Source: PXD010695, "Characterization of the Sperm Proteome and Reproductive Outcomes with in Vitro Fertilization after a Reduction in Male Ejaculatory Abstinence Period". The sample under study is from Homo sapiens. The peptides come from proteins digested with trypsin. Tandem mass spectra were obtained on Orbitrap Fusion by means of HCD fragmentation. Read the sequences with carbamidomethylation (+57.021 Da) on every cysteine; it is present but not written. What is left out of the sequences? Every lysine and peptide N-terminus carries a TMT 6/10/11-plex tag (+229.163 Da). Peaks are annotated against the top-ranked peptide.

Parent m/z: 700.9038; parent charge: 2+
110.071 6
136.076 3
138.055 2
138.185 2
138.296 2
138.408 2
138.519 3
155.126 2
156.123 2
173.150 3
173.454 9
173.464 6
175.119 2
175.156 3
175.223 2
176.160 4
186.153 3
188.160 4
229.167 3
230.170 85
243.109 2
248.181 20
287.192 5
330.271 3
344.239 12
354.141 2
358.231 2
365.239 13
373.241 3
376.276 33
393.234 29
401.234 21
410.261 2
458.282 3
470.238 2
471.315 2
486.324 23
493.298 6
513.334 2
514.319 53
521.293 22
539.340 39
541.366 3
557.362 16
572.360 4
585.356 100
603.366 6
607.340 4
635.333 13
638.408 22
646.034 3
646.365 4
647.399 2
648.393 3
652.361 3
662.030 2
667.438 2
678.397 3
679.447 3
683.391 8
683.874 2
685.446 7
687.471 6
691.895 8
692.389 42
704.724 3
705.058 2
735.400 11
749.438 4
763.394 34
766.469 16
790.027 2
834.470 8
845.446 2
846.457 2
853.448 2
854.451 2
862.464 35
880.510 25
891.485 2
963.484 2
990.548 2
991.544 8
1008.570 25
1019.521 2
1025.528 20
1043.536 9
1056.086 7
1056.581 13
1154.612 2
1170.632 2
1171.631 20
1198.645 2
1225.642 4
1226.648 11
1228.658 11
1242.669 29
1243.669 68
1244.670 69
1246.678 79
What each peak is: 376.276 y1 +K | 539.340 y2 +Y | 638.408 y3 +V | 766.469 y4 +Q | 880.510 y5 +N | 1008.570 y6 +Q | 393.234 b1 +Y | 521.293 b2 +Q | 635.333 b3 +N | 763.394 b4 +Q | 862.464 b5 +V | 1025.528 b6 +Y | 749.438 y4-NH3 | 991.544 y6-NH3 | 365.239 a1 | 493.298 a2 | 607.340 a3 | 735.400 a4 | 834.470 a5 | 691.895 precursor-H2O²⁺ | 692.389 precursor-NH3²⁺ | 470.238 internal QNQV | 136.076 immonium Y | 230.170 cleaved tag
Candidates:
#1 YQNQVYK (secure)
Calculated monoisotopic mass: 1399.7865 Da
Mass error: +4.6 ppm
Bonds covered: 6 of 6
From protein: Armadillo-like helical domain containing protein 1 (ARMH1, Q6PIY5)
Residues: 182-188
Precursor neutral mass: 1399.793 Da